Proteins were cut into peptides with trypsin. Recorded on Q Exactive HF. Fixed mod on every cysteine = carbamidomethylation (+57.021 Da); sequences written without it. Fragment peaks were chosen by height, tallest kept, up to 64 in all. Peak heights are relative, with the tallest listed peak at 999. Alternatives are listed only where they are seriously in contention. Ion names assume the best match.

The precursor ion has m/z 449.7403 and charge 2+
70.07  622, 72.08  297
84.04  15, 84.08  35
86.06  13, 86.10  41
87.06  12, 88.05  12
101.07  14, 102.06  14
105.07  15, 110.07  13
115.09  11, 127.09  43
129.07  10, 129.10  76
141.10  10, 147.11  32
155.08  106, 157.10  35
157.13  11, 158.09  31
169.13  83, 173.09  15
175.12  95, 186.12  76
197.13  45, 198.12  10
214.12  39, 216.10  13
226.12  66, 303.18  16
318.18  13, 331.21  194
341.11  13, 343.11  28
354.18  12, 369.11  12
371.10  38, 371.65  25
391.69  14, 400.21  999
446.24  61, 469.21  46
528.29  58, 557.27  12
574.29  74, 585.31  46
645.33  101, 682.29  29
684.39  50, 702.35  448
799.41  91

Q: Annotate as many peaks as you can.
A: 70.07 = imm(P); 72.08 = imm(V); 84.04 = imm(Q-NH3); 101.07 = imm(Q); 127.09 = internal-PG-CO; 129.07 = internal-GA; 129.10 = internal-GV-CO; 155.08 = internal-PG; 157.10 = internal-GV; 158.09 = y1-NH3; 169.13 = a2; 175.12 = y1; 197.13 = b2; 226.12 = internal-PGA; 331.21 = y3; 354.18 = internal-PGAQ; 391.69 = y8-NH3(2+); 400.21 = y8(2+); 446.24 = y4; 469.21 = internal-PGAQD; 557.27 = y5-NH3; 574.29 = y5; 645.33 = y6; 702.35 = y7; 799.41 = y8

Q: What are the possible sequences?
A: VPGAQDGVR (near certain)

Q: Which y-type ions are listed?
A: y1, y3, y4, y5, y6, y7 and y8.

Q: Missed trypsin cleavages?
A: No missed cleavages.

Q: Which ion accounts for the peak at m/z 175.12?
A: m/z 175.12 corresponds to y1, i.e. the last residue (R), charge 1+.

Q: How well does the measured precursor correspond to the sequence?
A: The deviation from the calculated m/z of 449.7407 is -0.9 ppm.